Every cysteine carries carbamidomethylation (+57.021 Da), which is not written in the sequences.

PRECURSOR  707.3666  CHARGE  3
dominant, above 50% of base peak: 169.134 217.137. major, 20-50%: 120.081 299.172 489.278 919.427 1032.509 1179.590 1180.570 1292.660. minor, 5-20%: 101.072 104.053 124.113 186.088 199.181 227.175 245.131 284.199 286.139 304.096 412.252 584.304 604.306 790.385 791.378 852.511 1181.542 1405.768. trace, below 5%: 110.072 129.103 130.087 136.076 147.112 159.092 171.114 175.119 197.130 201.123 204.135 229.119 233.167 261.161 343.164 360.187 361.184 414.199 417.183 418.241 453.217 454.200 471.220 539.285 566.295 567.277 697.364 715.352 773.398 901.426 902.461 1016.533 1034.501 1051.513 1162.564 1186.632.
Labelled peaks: {"immonium Q": 101.072, "immonium M": 104.053, "immonium F": 120.081, "y1-H2O": 129.103, "y1-NH3": 130.087, "y1": 147.112, "immonium W": 159.092, "int(LG)": 171.114, "int(GQ)": 186.088, "int(LI-CO)": 199.181, "int(DL-CO)": 201.123, "a2": 217.137, "int(LI)": 227.175, "int(DL)": 229.119, "int(IF-CO)": 233.167, "b2": 245.131, "int(IF)": 261.161, "int(GDL)": 286.139, "int(LGQ)": 299.172, "int(MGD)": 304.096, "int(GDLG)": 343.164, "int(DLGQ)": 414.199, "b4": 417.183, "y3": 418.241, "y4": 489.278, "y5": 604.306, "b7": 715.352, "y6": 790.385, "y7-H2O": 901.426, "y7": 919.427, "y8": 1032.509, "y9-NH3": 1162.564, "y9": 1179.590, "y10": 1292.660, "y11": 1405.768}
Best candidate: LMGDLGQLIFLEWDARDK (firm, 99%)
Formula: C96H150N24O28S
Mass error: +0.4 ppm
Intensity explained: 64%
Bonds covered: 12 of 17
Protein match: NADH dehydrogenase [ubiquinone] 1 alpha subcomplex subunit 9, mitochondrial (Ndufa9, Q5BK63)
Residues: 96-113
Neutral mass: 2119.078 Da
Order taken from the database: L1-M2, G3-D4, L5-Q7, R16-D17

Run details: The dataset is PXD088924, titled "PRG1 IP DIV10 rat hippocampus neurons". Sample origin: Rattus norvegicus. Neurons lysed in NP-40 buffer; overnight immunoprecipitation with anti-PRG1 or IgG isotype control, protein A/G beads, Laemmli elution, SDS-PAGE; LC-MS/MS on Q Exactive HF-X. Recorded for this sample: material: primary hippocampal neurons, immunoprecipitate; time: 10 days in vitro. Digestion was done with trypsin. Instrument of acquisition: Q Exactive HF-X. Note that fragments of known charge are reported as if singly charged.